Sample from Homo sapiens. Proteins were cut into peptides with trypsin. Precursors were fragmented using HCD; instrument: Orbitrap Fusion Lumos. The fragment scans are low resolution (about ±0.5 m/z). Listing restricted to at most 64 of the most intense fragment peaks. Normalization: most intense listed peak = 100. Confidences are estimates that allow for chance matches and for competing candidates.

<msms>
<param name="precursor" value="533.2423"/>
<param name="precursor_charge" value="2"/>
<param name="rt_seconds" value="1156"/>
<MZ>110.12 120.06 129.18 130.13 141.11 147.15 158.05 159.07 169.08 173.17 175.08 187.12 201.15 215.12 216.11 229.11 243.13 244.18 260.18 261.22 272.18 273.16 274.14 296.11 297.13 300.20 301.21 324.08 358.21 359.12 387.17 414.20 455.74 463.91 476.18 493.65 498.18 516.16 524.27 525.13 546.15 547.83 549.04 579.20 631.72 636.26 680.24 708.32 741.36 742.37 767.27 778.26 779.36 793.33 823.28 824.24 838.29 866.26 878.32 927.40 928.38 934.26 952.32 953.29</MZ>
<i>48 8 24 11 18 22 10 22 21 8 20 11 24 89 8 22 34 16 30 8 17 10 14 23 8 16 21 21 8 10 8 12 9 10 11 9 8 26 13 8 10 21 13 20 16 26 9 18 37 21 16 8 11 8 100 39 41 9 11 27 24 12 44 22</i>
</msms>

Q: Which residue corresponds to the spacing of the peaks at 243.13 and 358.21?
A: The two peaks differ by 115.08; this matches aspartate (D), residue mass 115.03.

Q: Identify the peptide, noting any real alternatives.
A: LEDECSELK
Confidence: 0.99

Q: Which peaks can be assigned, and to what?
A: y7 at 823.28, a2 at 215.12, y8 at 952.32, y7 iso1 at 824.24, b2 at 243.13, y2 at 260.18, y1-H2O at 129.18, y8 iso1 at 953.29, y1 at 147.15, y5 at 579.20, y6 at 708.32, prec-H2O^2 at 524.27, y4 at 476.18, b3 at 358.21

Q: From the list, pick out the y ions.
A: y1, y2, y4, y5, y6, y7 and y8.

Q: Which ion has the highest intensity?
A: That peak, m/z 823.28, is y7: the last 7 residues (DECSELK), charge 1+.